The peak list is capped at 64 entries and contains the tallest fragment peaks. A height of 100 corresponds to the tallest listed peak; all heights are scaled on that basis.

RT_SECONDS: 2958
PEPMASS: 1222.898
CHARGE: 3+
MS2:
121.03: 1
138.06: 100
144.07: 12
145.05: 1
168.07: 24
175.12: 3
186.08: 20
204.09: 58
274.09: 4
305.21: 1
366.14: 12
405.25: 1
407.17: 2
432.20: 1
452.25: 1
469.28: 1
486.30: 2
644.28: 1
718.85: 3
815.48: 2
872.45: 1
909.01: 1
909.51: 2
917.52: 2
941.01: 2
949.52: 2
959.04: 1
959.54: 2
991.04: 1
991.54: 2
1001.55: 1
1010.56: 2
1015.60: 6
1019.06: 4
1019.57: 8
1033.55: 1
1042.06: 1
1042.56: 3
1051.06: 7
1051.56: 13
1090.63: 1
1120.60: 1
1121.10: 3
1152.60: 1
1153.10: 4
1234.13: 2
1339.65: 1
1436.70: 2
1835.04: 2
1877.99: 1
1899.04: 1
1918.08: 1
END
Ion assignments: 175.12 (y1 +R); 486.30 (y4 +PTL); 1090.63 (y10); 452.25 (b1 +(tmtpro)-M(ox)); 1152.60 (b8); 469.28 (y4-NH3); 815.48 (y7-H2O); 1015.60 (y9-H2O); 138.06 (HexNAc fragment); 144.07 (HexNAc fragment); 168.07 (HexNAc-2H2O); 186.08 (HexNAc-H2O); 204.09 (HexNAc); 366.14 (HexHexNAc); 949.52 (Y0++); 1051.06 (Y1++); 305.21 (tag ion); 1051.56 (Y1++ isotope)
Top hit: (tmtpro)-M(ox)IENGSLSFLPTLR carrying about 1769 Da of N-glycan of unsettled composition
Assignment confidence: 0.90

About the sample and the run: Species sampled: Homo sapiens. Experimental condition: material: aortic valve leaflet; extract: guanidine HCl extract, glycopeptide enriched (HILIC-Z); multiplexed groups: control valve, noncalcified and calcified regions of diseased valve, pooled reference. Proteins were subjected to digestion with trypsin. Spectra were acquired by HCD fragmentation; the instrument was Orbitrap Ascend.